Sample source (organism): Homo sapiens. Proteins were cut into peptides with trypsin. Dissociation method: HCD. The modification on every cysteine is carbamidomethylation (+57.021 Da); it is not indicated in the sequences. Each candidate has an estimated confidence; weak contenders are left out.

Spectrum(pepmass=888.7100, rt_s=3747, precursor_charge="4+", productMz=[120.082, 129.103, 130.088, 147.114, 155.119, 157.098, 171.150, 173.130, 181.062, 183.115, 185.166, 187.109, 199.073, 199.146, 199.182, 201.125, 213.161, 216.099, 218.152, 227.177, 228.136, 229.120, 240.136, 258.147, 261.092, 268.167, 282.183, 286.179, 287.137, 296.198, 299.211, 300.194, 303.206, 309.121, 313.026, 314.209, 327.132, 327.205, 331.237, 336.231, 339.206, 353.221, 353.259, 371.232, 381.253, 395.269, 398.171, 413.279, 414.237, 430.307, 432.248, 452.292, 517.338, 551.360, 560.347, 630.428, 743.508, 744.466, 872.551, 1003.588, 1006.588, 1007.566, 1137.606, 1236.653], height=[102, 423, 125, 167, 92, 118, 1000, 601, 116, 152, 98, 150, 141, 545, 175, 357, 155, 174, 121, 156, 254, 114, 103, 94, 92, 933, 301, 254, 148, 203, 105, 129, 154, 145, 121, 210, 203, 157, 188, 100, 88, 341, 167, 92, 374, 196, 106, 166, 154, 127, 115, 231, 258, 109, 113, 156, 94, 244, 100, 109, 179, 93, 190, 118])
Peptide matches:
- GAVVVLN[Deamidated]MVEASREIASTLMESEMMEILSVLAK: 85%
- GAVVVLNMVEASREIASTLMESEMMEILSVLAK isolated at M+1: 5%
A deamidated peptide is hard to tell from a heavier isotope of the unmodified one.
Chemical formula: C152H263N37O51S4 | Calculated monoisotopic mass: 3550.8007 Da | Bonds covered: 11 of 32 | Protein match: Protein unc-45 homolog A (UNC45A, Q9H3U1) | Position in protein: 882-914 | Species: Homo sapiens | Precursor neutral mass: 3550.811 Da
Marked peaks (first sequence):
129.10: y1-H2O
130.09: y1-NH3
147.11: y1
201.13: y2-NH3
218.15: y2
228.14: b3
282.18: internal-LSV-H2O
299.21: a4
300.19: internal-LSV
314.21: y3-NH3
327.21: b4
331.24: y3
371.23: internal-SVLA
413.28: y4-NH3
430.31: y4
517.34: y5
630.43: y6
743.51: y7
872.55: y8
1003.59: y9